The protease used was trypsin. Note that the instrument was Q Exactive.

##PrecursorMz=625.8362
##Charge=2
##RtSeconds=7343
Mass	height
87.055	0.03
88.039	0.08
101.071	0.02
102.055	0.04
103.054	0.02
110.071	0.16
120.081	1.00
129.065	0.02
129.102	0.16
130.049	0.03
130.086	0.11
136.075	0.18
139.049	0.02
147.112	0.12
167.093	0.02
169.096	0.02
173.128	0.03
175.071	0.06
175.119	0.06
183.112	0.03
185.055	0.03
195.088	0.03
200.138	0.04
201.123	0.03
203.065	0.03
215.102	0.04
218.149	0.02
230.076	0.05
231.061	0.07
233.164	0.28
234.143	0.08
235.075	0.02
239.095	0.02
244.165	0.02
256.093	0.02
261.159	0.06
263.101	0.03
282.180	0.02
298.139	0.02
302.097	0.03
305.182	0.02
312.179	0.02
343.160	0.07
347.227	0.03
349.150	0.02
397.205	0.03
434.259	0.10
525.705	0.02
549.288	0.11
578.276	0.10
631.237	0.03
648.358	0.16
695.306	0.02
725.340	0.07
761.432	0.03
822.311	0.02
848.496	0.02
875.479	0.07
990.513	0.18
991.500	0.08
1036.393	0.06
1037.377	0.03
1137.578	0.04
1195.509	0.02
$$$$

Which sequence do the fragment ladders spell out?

The precursor m/z of 625.8362 at charge 2+ translates to a neutral mass of 1249.658 Da.

y-ion ladder, read starting at the C-terminus, from H2O plus a proton (19.018):
y1 147.112: +128.094 = K
y2 234.143: +87.031 = S
y3 347.227: +113.084 = L/I
y4 434.259: +87.032 = S
y5 549.288: +115.029 = D
y6 648.358: +99.070 = V
y7 761.432: +113.074 = L/I
y8 875.479: +114.047 = N
y9 990.513: +115.034 = D
y10 1137.578: +147.065 = F
Last y ion to MH+: 113.09 = L/I

With a calculated mass of 1249.655 Da, LFDNLVDSLSK is the matched peptide. The mass differences alone cannot distinguish L from I.

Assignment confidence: 99%
Annotation: immonium N (87.055), immonium D (88.039), immonium F (120.081), y1-H2O (129.102), y1-NH3 (130.086), y1 (147.112), int. SL-CO (173.128), int. DS-CO (175.071), int. SL-H2O (183.112), int. DS-H2O (185.055), int. SL (201.123), int. DS (203.065), int. VD (215.102), int. DN (230.076), a2 (233.164), y2 (234.143), b2 (261.159), int. FD (263.101), int. DNL (343.160), y3 (347.227), y4 (434.259), y5 (549.288), y6 (648.358), y7 (761.432), y8 (875.479), y9 (990.513), y10 (1137.578)